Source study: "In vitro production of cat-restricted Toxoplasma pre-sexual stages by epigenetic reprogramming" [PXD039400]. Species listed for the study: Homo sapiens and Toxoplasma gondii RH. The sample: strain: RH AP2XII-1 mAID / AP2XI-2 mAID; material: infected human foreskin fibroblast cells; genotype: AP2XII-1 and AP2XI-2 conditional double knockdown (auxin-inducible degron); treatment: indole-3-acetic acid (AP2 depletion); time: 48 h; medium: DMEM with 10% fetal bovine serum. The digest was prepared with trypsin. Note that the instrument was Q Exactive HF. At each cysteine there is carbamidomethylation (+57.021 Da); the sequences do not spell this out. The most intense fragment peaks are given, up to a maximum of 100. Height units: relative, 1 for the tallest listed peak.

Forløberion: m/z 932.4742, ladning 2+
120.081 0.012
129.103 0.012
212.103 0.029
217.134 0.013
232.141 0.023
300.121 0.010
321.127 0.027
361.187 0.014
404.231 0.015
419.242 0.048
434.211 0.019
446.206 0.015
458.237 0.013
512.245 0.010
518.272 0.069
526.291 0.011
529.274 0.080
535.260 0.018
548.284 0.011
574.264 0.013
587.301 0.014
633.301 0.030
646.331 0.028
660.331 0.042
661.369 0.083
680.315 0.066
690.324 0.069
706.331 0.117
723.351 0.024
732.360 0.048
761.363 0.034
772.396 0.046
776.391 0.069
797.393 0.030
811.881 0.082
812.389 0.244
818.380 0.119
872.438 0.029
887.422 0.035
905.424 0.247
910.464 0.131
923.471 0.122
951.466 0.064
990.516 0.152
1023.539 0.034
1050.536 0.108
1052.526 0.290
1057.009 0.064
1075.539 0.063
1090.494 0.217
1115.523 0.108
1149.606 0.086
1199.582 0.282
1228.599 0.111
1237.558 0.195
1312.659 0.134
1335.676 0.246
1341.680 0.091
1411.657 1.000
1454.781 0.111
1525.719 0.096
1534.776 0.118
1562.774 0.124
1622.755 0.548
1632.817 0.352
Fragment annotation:
232.141 → y2
361.187 → y3
458.237 → y4
529.274 → y5
812.389 → y8
321.127 → b2
434.211 → b3
535.260 → b4
797.393 → b6
1149.606 → b9
1335.676 → b11
1632.817 → b14
512.245 → y5-NH3
951.466 → y9-NH3
1050.536 → y10-NH3
1312.659 → y12-NH3
680.315 → b5-H2O
518.272 → b8-NH3++
923.471 → p-H2O++
120.081 → immonium F
Possible peptides:
1. (+26)-M(ox)FLTYVVRPGEAPEGR (85%)
Mods: an acetaldehyde adduct on the N-terminus and oxidation on M1
Calculated mass: 1862.9349 Da
Bond coverage: 10 of 15
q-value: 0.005
Protein match: Multi-pass transmembrane protein (BN1205_046940, B9PUL3)
Residues: 1-16
Measured neutral mass: 1862.934 Da
Residues the ladder does not order: M1-F2, Y5-V6, V7-R8, G10-E11, G15-R16